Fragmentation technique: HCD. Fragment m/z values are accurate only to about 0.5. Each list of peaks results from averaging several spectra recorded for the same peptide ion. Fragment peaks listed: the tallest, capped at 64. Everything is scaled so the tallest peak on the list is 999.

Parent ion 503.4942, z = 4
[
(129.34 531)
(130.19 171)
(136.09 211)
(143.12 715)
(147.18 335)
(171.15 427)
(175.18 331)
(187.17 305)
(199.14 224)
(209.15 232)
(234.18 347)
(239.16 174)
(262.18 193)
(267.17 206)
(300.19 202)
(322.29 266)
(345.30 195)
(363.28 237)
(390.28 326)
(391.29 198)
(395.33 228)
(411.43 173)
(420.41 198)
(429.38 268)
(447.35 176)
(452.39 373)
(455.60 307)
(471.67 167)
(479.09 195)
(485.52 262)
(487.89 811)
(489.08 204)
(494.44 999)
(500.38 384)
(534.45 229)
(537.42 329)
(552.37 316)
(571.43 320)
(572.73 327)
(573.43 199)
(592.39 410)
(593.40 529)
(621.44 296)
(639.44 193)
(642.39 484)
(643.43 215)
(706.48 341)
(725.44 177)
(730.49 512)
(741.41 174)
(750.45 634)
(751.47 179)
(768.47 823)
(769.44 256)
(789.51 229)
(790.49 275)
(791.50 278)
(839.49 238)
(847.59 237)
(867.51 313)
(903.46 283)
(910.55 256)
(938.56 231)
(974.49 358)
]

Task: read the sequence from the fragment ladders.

The precursor, m/z 503.4942 with charge state 4+, has neutral mass 2009.948 Da.

Reading the y ions from the C-terminus, with water plus a proton (19.018) as the start:
y1 147.18: +128.16 = K/Q
y2 234.18: +87.00 = S
y3 363.28: +129.10 = E
y4 500.38: +137.10 = H
y5 571.43: +71.05 = A
y6 642.39: +70.96 = A
y7 789.51: +147.12 = tentatively F, or M(+15.99)
y8 903.46: +113.95 = N
y9 974.49: +71.03 = A
Last y ion to MH+: 1036.46 = an unresolved gap

b ions read from the N-terminal end; the starting point is a proton (1.007):
b 322.29: +321.28 = an unresolved gap
b 552.37: +230.08 = possibly D + D, or E + T, or M + V (order not shown)
b 639.44: +87.07 = S
b 768.47: +129.03 = E
b 867.51: +99.04 = V
b 938.56: +71.05 = A

From b 938.56, y 974.49 and the neutral mass: 98.91 = V

These singly charged ions give only part of the sequence: <gap 321.28><gap 230.08>SEVAVAN<gap 147.12>AAHES(K/Q).

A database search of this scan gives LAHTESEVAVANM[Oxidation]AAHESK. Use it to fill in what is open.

321.28 Da is LAH, whose residues add up to 321.180.
230.08 Da is TE, whose residues add up to 230.090.
147.12 Da is M[Oxidation], whose residues add up to 147.035.
Its calculated mass is 2009.948 Da, and the precursor gives 2009.948.

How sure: 99%
Fragment matches:
| m/z | ion |
|---|---|
| 147.18 | y1 |
| 234.18 | y2 |
| 322.29 | b3 |
| 345.30 | y3-H2O |
| 363.28 | y3 |
| 395.33 | a4 or y7^2 |
| 487.89 | y9^2 |
| 500.38 | y4 |
| 537.42 | y10^2 |
| 552.37 | b5 |
| 571.43 | y5 |
| 572.73 | y11^2 |
| 593.40 | b17^3 |
| 621.44 | b6-H2O |
| 639.44 | b6 |
| 642.39 | y6 |
| 643.43 | y6+i |
| 730.49 | y14^2 |
| 750.45 | b7-H2O |
| 751.47 | b7-H2O+i |
| 768.47 | b7 |
| 769.44 | b7+i |
| 789.51 | y7 |
| 839.49 | a8 |
| 867.51 | b8 |
| 903.46 | y8 |
| 938.56 | b9 |
| 974.49 | y9 |